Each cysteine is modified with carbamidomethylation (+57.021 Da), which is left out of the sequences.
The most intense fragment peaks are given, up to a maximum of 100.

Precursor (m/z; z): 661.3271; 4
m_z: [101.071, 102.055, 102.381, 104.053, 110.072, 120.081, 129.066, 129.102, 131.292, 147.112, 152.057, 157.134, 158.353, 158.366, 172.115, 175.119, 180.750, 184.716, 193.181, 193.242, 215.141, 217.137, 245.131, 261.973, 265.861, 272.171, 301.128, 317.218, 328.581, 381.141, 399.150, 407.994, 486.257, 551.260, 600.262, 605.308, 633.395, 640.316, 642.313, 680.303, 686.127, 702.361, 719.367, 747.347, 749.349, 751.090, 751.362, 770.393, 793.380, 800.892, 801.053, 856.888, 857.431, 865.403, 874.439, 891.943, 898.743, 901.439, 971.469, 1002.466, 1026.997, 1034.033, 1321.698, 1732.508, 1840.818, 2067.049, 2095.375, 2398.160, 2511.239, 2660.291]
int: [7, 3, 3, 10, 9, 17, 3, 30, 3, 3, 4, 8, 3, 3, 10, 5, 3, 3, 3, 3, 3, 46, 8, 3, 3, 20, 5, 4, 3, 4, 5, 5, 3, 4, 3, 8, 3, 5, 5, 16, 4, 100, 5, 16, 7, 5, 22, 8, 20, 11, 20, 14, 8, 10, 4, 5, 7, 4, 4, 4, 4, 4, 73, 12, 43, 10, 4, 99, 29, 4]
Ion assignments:
175.119 → y1
272.171 → y2
770.393 → y13++
901.439 → y15++
2067.049 → y17
2398.160 → y20
2511.239 → y21
245.131 → b2
217.137 → a2
102.055 → imm(E)
104.053 → imm(M)
110.072 → imm(H)
120.081 → imm(F)
Call: MIAEMHKDFDALNILRPDMEPR
Confidence: 90%
Modifications: none
Chemical formula: C114H184N32O34S3
Calculated monoisotopic mass: 2641.2815 Da
Error: -0.8 ppm
Matched intensity: 32%
Cleavages seen: 7 of 21
From protein: Cysteine--tRNA ligase (cysS, Q8XCT9)
Precursor neutral mass: 2641.279 Da

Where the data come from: The analysed material came from Escherichia coli. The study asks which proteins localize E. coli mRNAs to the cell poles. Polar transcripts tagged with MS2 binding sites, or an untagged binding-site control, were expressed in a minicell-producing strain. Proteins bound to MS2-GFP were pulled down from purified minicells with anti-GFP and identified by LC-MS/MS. The sample: strain: chi1488 (minicell-producing); material: minicells (cell poles); extract: anti-GFP pull-down of MS2-GFP-bound RNA, on-bead tryptic digest. The protein sample was treated with trypsin for digestion. For these measurements the instrument was Q Exactive Plus. Fragment m/z values are singly charged equivalents where a charge could be assigned, and as recorded otherwise.